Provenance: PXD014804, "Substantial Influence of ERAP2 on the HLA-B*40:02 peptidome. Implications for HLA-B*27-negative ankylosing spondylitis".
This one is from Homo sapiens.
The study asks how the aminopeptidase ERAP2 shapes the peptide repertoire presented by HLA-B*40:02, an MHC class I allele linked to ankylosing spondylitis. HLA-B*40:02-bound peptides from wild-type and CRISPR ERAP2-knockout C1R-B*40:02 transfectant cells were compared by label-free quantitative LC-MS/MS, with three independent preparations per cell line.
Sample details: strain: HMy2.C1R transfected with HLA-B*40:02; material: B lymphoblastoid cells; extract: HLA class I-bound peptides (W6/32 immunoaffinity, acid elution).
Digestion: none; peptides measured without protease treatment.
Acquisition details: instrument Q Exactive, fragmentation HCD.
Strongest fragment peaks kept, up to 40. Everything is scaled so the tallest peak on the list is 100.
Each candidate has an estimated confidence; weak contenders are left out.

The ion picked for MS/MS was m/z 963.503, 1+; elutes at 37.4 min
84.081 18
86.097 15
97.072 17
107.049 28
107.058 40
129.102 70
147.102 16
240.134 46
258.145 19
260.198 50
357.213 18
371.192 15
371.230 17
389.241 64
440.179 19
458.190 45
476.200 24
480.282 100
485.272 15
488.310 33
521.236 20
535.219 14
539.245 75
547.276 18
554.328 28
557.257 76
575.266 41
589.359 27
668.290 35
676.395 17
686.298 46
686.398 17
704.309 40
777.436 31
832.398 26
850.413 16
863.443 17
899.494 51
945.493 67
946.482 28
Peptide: GETSTVEKL
Probability: 99%
Matched intensity: 56%
Backbone bonds with an ion: 7 of 8
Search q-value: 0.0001
Protein match: NF-kappa-B inhibitor beta (NFKBIB, Q15653)
Organism: Homo sapiens
Order not fixed by the main ion series: G1-E2
Assignments:
  557.257 b6-H2O+
  945.493 precursor-H2O+
  389.241 y3+
  260.198 y2+
  686.298 b7-H2O+
  240.134 EK-H2O internal
  458.190 b5-H2O+
  575.266 b6+
  704.309 b7+
  488.310 y4+
  777.436 y7+
  946.482 precursor-NH3+
  589.359 y5+
  832.398 b8+
  476.200 b5+
  258.145 EK internal
  84.081 imm K-NH3
  357.213 VEK internal
  547.276 a6+
  371.230 y3-H2O+
  676.395 y6+
  86.097 imm L/I